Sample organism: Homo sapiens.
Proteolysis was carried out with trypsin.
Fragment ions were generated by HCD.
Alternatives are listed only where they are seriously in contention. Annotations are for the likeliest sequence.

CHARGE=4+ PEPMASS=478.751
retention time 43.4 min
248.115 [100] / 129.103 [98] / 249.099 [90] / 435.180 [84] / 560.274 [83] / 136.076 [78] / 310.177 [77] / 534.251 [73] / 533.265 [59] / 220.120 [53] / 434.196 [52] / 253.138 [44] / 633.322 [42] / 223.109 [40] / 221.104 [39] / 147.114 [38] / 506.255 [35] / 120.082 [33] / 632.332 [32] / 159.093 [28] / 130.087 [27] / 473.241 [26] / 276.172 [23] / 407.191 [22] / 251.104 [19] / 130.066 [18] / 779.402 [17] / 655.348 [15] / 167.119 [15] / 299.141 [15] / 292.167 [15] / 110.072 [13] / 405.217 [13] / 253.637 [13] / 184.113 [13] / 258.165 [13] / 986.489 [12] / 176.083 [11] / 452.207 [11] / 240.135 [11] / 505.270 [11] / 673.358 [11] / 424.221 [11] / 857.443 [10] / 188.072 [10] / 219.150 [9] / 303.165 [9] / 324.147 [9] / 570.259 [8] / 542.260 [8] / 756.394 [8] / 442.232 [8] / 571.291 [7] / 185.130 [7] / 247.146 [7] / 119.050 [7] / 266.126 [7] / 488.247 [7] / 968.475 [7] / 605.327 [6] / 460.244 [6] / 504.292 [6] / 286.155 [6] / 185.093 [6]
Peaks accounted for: 147.114 = y1 +K | 310.177 = y2 +Y | 473.241 = y3 +Y | 560.274 = y4 +S | 673.358 = y5 +L | 460.244 = y11^3 | 249.099 = b2 +[-17.0265]-QH | 435.180 = b3 +W | 534.251 = b4 +V | 633.322 = b5 +V | 129.103 = y1-18 | 130.087 = y1-17 | 292.167 = y2-18 | 542.260 = y4-18 | 655.348 = y5-18 | 756.394 = y6-18 | 857.443 = y7-18 | 986.489 = y8-18 | 221.104 = a2 | 506.255 = a4 | 605.327 = a5 | 219.150 = internal-VF-28 | 223.109 = internal-SY-28 | 247.146 = internal-VF | 251.104 = internal-SY | 276.172 = internal-FK | 286.155 = internal-WV | 324.147 = internal-HW | 405.217 = internal-FKE | 110.072 = Imm-H | 120.082 = Imm-F | 136.076 = Imm-Y | 159.093 = Imm-W
Hits:
  [-17.0265]-QHWVVFKETTLSYYK (90%)
Modifications: cyclisation to pyroglutamate on the N-terminus
Intensity explained: 64%
Protein match: Fermitin family homolog 3 (FERMT3, Q86UX7)
Location: 375-389
Order not shown by the fragments: Q1-H2, F6-T10